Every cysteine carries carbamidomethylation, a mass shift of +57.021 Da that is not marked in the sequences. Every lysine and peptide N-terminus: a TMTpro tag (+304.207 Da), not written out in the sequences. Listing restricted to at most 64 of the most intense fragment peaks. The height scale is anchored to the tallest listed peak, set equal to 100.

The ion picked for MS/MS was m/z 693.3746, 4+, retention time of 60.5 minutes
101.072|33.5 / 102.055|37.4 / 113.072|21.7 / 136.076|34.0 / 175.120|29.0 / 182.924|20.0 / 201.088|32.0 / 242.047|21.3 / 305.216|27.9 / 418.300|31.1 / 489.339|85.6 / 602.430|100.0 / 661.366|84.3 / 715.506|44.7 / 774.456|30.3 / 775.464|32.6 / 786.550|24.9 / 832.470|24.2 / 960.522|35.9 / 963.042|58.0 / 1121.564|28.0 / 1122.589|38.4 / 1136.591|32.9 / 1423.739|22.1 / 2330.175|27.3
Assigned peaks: y1 +R at 175.120, y6 at 661.366, y7 +L at 774.456, y10 +SEM at 1121.564, b1 +L at 418.300, b2 +A at 489.339, b3 +I at 602.430, b4 +L at 715.506, b5 +A at 786.550, int(AE) at 201.088, immonium Q at 101.072, immonium E at 102.055, immonium Y at 136.076, cleaved tag at 305.216
Matches:
1. LAILAEQYDQSISEMLSSQALR (confidence 90%)
Theoretical neutral mass: 2769.4543 Da; Precursor mass error: +5.4 ppm; Explained intensity: 65%; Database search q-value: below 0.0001; Precursor neutral mass: 2769.469 Da

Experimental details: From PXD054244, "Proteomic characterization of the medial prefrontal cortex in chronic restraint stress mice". The specimen is from Mus musculus. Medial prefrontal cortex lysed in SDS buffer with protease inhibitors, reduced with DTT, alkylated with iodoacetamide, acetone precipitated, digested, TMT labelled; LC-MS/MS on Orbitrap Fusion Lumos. The peptides come from proteins digested with trypsin. Tandem mass spectra were obtained on Orbitrap Fusion Lumos.